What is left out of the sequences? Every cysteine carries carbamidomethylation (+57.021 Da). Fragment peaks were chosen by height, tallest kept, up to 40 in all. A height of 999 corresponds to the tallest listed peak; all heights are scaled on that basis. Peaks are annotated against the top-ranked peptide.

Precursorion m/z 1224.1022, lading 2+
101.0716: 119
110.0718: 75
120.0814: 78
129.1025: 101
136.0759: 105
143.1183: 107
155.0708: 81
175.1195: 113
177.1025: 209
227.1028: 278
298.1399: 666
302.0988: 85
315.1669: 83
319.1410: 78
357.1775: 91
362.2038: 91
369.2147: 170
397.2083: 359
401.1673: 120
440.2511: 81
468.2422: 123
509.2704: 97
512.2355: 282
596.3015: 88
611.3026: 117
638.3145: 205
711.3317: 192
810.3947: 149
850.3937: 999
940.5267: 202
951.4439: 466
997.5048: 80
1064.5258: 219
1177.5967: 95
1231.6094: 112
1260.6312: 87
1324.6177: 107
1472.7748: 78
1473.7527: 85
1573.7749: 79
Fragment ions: 101.0716 -> imm. Q, 120.0814 -> imm. F, 129.1025 -> y1-H2O, 227.1028 -> PE internal, 298.1399 -> PEA internal, 362.2038 -> y3, 397.2083 -> VPEA internal, 468.2422 -> PEAVA internal, 509.2704 -> y4, 512.2355 -> b5, 611.3026 -> b6, 638.3145 -> y5, 810.3947 -> b9, 850.3937 -> y7, 951.4439 -> y8, 1064.5258 -> y9
Assignment: DVPEAVAGADVVM[Oxidation]ILTPDEFQSK
Reliability: high, 90%
Chemical formula: C107H171N25O38S
Calculated monoisotopic mass: 2446.1938 Da
Matched intensity: 63%
Bonds covered: 9 of 22
Protein match: Ketol-acid reductoisomerase (NADP(+)) (ilvC, A0A177MXR0)
Protein positions: 65-87
Observed mass: 2446.190 Da
Stretches of unproven order: D1-A5, A7-A9, D10-I14, P17-D18, Q21-K23

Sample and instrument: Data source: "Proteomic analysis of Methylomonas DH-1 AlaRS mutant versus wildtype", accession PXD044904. Source species: Methylomonas sp. The study asks why a single-point mutation (L219M) in alanyl-tRNA synthetase raises lactate tolerance in the methanotroph Methylomonas sp. DH-1. Whole-cell proteomes of strains carrying wild-type AlaRS or AlaRS L219M were compared under normal growth and lactate stress. Recorded for this sample: strain: DH-1; material: cells; medium: nitrate mineral salts medium with 20% methane. Protein cleavage by trypsin. Acquired on Q Exactive Plus with HCD.